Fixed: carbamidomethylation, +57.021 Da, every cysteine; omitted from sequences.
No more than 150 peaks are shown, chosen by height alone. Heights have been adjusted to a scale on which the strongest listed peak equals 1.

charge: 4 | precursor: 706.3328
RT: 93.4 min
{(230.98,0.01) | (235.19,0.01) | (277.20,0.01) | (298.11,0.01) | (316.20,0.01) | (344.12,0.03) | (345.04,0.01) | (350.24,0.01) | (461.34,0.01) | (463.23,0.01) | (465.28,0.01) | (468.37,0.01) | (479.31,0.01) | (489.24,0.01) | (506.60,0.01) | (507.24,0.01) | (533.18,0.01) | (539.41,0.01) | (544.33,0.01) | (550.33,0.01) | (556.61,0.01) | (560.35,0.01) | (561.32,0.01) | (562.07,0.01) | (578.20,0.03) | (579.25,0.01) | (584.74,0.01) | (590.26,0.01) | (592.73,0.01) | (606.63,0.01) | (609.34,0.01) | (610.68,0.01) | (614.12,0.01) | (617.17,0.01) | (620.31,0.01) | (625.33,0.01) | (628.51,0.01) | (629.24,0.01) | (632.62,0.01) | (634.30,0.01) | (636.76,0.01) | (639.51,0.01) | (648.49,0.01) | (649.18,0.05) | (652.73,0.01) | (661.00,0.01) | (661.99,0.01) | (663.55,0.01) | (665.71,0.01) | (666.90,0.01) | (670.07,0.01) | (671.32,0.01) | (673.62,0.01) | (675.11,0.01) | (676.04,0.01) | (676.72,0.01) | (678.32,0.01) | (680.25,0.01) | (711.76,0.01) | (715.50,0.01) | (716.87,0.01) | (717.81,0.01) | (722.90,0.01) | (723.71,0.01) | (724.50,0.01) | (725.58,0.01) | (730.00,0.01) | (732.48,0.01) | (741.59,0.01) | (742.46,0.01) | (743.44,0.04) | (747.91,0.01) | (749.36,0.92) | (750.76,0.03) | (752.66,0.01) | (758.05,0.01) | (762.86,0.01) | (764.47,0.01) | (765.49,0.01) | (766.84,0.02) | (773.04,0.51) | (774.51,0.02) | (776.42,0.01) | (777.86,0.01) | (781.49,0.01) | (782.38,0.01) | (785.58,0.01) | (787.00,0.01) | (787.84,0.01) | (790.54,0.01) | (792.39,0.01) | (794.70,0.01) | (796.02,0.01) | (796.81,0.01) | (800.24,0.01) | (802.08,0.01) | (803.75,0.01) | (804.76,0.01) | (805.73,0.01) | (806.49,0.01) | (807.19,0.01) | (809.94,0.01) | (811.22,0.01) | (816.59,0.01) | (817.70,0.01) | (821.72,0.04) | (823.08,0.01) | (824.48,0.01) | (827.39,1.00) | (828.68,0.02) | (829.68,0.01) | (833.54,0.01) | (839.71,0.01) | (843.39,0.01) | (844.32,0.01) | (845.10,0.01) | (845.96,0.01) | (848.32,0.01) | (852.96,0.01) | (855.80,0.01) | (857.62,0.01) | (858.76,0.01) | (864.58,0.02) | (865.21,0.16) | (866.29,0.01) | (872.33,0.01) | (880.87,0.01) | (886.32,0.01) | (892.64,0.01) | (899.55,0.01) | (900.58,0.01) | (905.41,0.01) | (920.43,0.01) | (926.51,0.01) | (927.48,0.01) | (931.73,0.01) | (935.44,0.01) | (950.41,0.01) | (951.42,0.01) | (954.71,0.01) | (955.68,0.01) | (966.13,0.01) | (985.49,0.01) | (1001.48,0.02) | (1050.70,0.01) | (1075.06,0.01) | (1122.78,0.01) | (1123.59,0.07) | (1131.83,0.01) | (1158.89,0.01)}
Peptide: DDIYAPFTNEEESSKFKEMLTKAE
Confidence in the match: probable
Modifications: none
Formula: C124H188N28O45S
Theoretical neutral mass: 2821.3004 Da
Mass error: +0.6 ppm
Intensity explained: 72%
Protein match: Heat shock protein homolog pss1 (pss1, O59838)
Location: 595-618
Residues the ladder does not order: P6-E24
Marked peaks:
m/z 749.36: y19+++
m/z 773.04: y20+++
m/z 827.39: y21+++
m/z 865.21: y22+++
m/z 344.12: b3
m/z 578.20: b5
m/z 579.25: b5 isotope

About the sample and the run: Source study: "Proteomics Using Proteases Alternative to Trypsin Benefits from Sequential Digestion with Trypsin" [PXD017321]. The specimen is from Schizosaccharomyces pombe OY26. Recorded for this sample: strain: oy26; material: whole cell lysate; extract: in-gel digest with AspN. Enzyme: Asp-N. Measured on LTQ Orbitrap Elite (CID). Expect fragment mass errors of up to 0.5 m/z.